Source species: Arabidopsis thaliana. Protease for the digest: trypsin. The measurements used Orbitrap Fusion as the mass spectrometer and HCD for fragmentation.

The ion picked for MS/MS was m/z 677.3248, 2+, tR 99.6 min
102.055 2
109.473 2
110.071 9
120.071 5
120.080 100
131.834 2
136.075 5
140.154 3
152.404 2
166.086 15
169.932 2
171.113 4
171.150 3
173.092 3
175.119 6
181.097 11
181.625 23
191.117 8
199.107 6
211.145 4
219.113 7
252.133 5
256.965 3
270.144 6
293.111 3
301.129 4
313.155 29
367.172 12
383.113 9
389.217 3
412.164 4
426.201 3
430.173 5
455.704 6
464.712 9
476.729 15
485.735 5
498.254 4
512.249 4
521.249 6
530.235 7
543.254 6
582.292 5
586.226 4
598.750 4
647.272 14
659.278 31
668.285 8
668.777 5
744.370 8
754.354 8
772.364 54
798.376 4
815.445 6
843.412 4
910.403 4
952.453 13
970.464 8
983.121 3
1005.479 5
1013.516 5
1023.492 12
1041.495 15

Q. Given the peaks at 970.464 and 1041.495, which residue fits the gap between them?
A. A gap of 71.031 fits alanine (A), residue mass 71.037.

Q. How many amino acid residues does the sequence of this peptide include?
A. 11 residues.

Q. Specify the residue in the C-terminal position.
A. F, phenylalanine.

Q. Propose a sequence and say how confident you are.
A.
  TQHYELPTAFF (firm, 99%)

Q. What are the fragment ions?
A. 120.08 (imm F) | 772.36 (b6) | 659.28 (b5) | 313.16 (y2) | 166.09 (y1) | 476.73 (b8-H2O 2+) | 1041.50 (b9) | 952.45 (b8-H2O) | 1023.49 (b9-H2O) | 367.17 (b3) | 181.10 (internal PT-H2O) | 110.07 (imm H) | 191.12 (internal AF-CO) | 754.35 (b6-H2O) | 970.46 (b8) | 744.37 (a6) | 219.11 (internal AF) | 530.24 (b4) | 270.14 (internal PTA) | 543.25 (internal HYEL) | 521.25 (b9 2+) | 199.11 (internal PT) | 136.08 (imm Y) | 485.74 (b8 2+) | 252.13 (internal PTA-H2O) | 430.17 (internal HYE) | 582.29 (y5) | 301.13 (internal HY) | 171.11 (internal PT-CO) | 412.16 (internal HYE-H2O) | 211.15 (internal LP) | 512.25 (b9-H2O 2+) | 293.11 (internal YE) | 173.09 (internal TA) | 102.06 (imm E)

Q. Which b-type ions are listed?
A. b3, b4, b5, b6, b8 and b9.